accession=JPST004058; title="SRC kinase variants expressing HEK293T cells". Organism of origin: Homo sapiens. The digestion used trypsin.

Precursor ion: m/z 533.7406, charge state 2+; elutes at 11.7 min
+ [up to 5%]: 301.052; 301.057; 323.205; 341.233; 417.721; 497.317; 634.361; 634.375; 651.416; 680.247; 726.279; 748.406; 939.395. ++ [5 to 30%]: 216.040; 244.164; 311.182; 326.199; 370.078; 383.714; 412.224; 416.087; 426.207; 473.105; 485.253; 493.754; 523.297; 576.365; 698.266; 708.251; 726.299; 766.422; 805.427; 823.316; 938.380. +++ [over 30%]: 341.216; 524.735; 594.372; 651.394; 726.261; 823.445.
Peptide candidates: {"Y[Phospho]GDGPRPPK": 0.99}
Mods: phosphorylation on Y1
Bond coverage: 7 of 8
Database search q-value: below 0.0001
Taxon: Homo sapiens
Order not shown by the fragments: P8-K9
Fragment assignments:
| m/z | ion |
|---|---|
| 216.040 | a1 |
| 244.164 | y2 |
| 301.057 | b2 |
| 311.182 | internal GPR |
| 323.205 | y3-H2O |
| 326.199 | y6++ |
| 341.216 | y3 |
| 383.714 | y7++ |
| 412.224 | y8++ |
| 416.087 | b3 |
| 426.207 | internal DGPR |
| 473.105 | b4 |
| 497.317 | y4 |
| 524.735 | prec-H2O++ |
| 594.372 | y5 |
| 634.361 | y6-NH3 |
| 651.394 | y6 |
| 698.266 | a6 |
| 708.251 | b6-H2O |
| 726.261 | b6 |
| 748.406 | y7-H2O |
| 766.422 | y7 |
| 805.427 | y8-H2O |
| 823.316 | b7 |
| 823.445 | y8 |